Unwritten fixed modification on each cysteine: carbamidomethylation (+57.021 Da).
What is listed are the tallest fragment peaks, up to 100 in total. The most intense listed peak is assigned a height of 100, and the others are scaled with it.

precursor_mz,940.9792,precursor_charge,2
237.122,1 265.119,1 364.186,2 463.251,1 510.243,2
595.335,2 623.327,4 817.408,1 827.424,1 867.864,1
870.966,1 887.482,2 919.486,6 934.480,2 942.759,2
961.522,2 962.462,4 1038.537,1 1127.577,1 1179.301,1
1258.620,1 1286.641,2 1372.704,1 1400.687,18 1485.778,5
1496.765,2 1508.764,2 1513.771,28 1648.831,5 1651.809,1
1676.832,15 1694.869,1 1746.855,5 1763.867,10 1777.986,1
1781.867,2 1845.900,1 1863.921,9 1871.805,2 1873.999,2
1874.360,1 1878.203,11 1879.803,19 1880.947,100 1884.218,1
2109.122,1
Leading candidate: WSVHIAMHPQVNIYSV (99%)
Modifications: none
Chemical formula: C87H129N23O22S
Calculated monoisotopic mass: 1879.9403 Da
Error: +1.9 ppm
Protein match: Fascin (Fscn1, Q61553)
Position in protein: 132-147
Neutral mass: 1879.944 Da
Stretches of unproven order: S2-V3, A6-H8, P9-V11
Fragment matches:
internal IYS 364.186
y4-H2O 463.251
b4 510.243
a5 595.335
b5 623.327
y8 919.486
b8 962.462
y9-H2O 1038.537
y11 1258.620
b11 1286.641
b12 1400.687
a13 1485.778
y13 1508.764
b13 1513.771
a14 1648.831
b14 1676.832
y15 1694.869
b15 1763.867
parent 1880.947

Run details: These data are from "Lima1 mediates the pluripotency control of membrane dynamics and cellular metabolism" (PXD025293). Sample origin: Mus musculus. Sample details: treatment: proximity-dependent biotinylation of Lima1 interactors; extract: anti-biotin antibody enrichment of biotinylated peptides. The digesting enzyme was trypsin. The mass spectrometer was timsTOF Pro. These are deconvoluted peaks, so an ion of higher charge, the precursor included, can appear at its 1+ m/z.